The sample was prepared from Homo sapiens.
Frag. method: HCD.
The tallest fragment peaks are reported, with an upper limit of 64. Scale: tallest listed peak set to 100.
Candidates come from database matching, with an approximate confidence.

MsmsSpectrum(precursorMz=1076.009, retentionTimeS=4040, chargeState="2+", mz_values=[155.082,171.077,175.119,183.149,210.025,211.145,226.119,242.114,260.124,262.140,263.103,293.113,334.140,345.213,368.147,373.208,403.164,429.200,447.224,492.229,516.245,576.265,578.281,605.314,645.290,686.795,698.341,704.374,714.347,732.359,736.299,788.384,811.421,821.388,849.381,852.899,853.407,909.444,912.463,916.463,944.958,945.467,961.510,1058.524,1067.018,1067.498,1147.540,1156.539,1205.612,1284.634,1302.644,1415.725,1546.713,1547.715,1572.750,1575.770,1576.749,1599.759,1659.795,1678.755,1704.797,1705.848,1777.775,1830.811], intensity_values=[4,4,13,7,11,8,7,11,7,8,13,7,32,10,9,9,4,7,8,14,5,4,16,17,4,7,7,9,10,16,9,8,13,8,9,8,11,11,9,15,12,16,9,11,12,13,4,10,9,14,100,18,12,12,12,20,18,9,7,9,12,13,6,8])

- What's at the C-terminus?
  Lysine (K).

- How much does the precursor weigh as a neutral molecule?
  It comes to 2150.003 Da, via (m/z − 1.00728) × 2.

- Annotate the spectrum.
  internal LP-CO = 183.149, internal LP = 211.145, y2 = 262.140, b2 = 263.103, b3 = 334.140, internal LEC(cam) = 403.164, internal DALE = 429.200, b4 = 447.224, y4 = 492.229, internal LEC(cam)L = 516.245, b5 = 576.265, y5 = 605.314, y6 = 704.374, b6 = 736.299, y13^2 = 788.384, b14-H2O^2 = 821.388, b7 = 849.381, y14^2 = 852.899, y14^2 M+1 = 853.407, y15^2 = 909.444, y16^2 = 944.958, y16^2 M+1 = 945.467, y8 = 961.510, y9-H2O = 1058.524, parent-H2O^2 = 1067.018, parent-NH3^2 = 1067.498, y11-H2O = 1284.634, y11 = 1302.644, y12 = 1415.725, b13 = 1546.713, b13 M+1 = 1547.715, y13 = 1575.770, b14 = 1659.795, y14 = 1704.797

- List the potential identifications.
  FDALEC(cam)LPEDKEVLTEDK - near certain

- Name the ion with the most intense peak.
  Ion y11 is the peak at m/z 1302.644: the last 11 residues (PEDKEVLTEDK), charge 1+.

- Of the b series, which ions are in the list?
  b2, b3, b4, b5, b6, b7, b13 and b14.

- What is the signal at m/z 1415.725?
  At m/z 1415.725: y12, corresponding to the last 12 residues (LPEDKEVLTEDK), charge 1+.